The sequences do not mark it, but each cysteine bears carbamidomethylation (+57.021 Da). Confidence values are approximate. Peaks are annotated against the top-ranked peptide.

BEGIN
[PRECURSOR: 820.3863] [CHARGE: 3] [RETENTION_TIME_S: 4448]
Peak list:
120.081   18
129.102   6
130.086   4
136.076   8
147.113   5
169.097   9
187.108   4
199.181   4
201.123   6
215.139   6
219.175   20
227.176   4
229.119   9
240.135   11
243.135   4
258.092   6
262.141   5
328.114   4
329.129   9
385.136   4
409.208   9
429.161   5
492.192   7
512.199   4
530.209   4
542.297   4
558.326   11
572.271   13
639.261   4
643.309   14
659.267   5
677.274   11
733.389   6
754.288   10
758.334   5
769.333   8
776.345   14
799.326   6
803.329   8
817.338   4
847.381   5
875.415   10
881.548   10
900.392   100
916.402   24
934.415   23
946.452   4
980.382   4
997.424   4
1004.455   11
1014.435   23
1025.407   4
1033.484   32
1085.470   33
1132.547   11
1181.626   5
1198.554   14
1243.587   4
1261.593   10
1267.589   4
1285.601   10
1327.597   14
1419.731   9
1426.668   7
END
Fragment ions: 120.08: Imm-F, 129.10: y1-H2O, 130.09: y1-NH3, 136.08: Imm-Y, 147.11: y1, 169.10: b2-H2O, 187.11: b2, 201.12: internal VE-CO, 215.14: internal EL-CO, 229.12: internal VE, 240.14: b3-H2O, 243.14: internal EL, 258.09: internal PC, 262.14: y2, 328.11: internal PDD, 329.13: internal PCA, 409.21: y3, 429.16: internal PDDT, 492.19: internal PCAY, 530.21: internal PDDTT, 572.27: y4, 639.26: internal PCAYF, 643.31: y5, 677.27: internal PDDTTF, 754.29: internal PCAYFD, 769.33: b8-H2O, 900.39: y7, 916.40: b9-H2O, 934.42: b9, 1014.44: y8, 1033.48: b10, 1085.47: y9, 1132.55: b11, 1198.55: y10, 1243.59: b12-H2O, 1261.59: b12, 1327.60: y11, 1426.67: y12
Rank 1: VSAPDDTTFVVELANPCAYFDK (confidence 99%)
Chemical formula: C110H163N25O37S; Theoretical neutral mass: 2458.1362 Da; Error: +0.3 ppm; Explained intensity: 73%; Bond coverage: 13 of 21; Neutral mass: 2458.137 Da; Peptide ends: one end was not made by the enzyme; Order not fixed by the main ion series: V1-S2, A3-F9, P16-C17

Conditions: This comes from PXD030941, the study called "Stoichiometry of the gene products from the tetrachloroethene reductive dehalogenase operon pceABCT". The protease here was trypsin. Which instrument? Orbitrap Exploris 480.